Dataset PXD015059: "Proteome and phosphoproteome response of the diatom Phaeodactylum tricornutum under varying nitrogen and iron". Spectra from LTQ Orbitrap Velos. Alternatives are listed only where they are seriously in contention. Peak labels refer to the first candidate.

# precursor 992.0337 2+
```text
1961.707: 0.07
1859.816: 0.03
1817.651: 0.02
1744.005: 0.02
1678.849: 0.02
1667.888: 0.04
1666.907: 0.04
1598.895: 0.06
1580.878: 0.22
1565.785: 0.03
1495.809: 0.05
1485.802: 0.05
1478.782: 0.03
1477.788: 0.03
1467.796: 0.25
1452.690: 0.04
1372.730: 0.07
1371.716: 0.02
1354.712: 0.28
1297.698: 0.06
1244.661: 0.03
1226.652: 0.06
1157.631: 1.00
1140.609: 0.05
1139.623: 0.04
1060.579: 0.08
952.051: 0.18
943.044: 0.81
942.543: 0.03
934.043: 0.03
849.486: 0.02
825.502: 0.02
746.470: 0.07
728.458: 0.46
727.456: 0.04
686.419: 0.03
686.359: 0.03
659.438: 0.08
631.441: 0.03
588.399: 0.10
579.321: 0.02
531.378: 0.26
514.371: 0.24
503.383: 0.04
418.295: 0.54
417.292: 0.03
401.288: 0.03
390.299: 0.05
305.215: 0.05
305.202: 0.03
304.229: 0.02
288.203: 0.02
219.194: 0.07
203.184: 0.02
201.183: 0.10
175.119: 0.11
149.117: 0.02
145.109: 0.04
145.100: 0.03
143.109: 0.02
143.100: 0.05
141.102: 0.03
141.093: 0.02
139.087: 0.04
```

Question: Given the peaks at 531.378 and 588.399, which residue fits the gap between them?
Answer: Taking the difference yields 57.021, in agreement with glycine (G), residue mass 57.021.

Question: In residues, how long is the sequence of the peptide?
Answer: A total of 15 residues.

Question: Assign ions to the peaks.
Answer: 175.119 y1 +R; 288.203 y2 +L; 401.288 y3 +L; 514.371 y4 +L; 686.419 y6 +GD; 849.486 y7 +Y; 1060.579 y9 +PN; 1157.631 y10 +P; 579.321 y10 2+; 1452.690 y13 +GAS(ph); 1565.785 y14 +I; 418.295 b1 +(itraq8)-L; 531.378 b2 +I; 588.399 b3 +G; 659.438 b4 +A; 1139.623 y10-H2O; 1140.609 y10-NH3; 1226.652 y11-H3PO4; 1467.796 y14-H3PO4; 728.458 b5-H3PO4; 825.502 b6-H3PO4; 1371.716 b11-H3PO4; 1678.849 b13-NH3; 390.299 a1; 503.383 a2; 631.441 a4; 943.044 p-H3PO4 2+; 305.215 tag ion

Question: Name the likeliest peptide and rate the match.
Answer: (itraq8)-LIGAS(ph)PPNYGDLLLR 0.99

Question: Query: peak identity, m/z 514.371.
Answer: For m/z 514.371, the assignment is y4: the last 4 residues (LLLR), charge 1+.

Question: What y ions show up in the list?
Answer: y1, y2, y3, y4, y6, y7, y9, y10, y13 and y14.